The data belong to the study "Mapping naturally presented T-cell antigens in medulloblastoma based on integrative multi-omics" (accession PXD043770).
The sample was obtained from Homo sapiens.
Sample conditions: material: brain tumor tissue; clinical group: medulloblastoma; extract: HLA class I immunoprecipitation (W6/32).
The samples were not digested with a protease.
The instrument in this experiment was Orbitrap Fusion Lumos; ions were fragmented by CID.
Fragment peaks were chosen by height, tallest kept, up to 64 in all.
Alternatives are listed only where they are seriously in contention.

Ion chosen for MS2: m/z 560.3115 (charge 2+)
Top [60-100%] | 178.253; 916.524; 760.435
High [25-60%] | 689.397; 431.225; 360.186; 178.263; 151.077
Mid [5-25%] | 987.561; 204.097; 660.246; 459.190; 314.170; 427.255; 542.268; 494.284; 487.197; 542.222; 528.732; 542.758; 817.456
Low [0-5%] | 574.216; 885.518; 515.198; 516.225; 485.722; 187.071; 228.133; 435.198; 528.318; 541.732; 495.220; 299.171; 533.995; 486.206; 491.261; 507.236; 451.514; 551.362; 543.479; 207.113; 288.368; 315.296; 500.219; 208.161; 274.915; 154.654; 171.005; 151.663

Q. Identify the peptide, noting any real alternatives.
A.
1. AYQKVVAGVAN (confidence 0.99)

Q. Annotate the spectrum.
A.
187.07	y2-NH3
204.10	y2
207.11	a2
228.13	int VAG
299.17	int AGVA
360.19	y4
431.23	y5
491.26	b4
494.28	b10^2+
689.40	b6
760.44	b7
817.46	b8
885.52	y9
916.52	b9
987.56	b10

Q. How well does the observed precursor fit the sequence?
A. Error in ppm: 0.0 (calculated m/z 560.3115).

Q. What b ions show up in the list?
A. b4, b6, b7, b8, b9 and b10.

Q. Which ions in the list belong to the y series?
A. y2, y4, y5 and y9.

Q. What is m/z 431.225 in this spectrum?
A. m/z: 431.225 | Ion: y5 | Description: the last 5 residues (AGVAN), charge 1+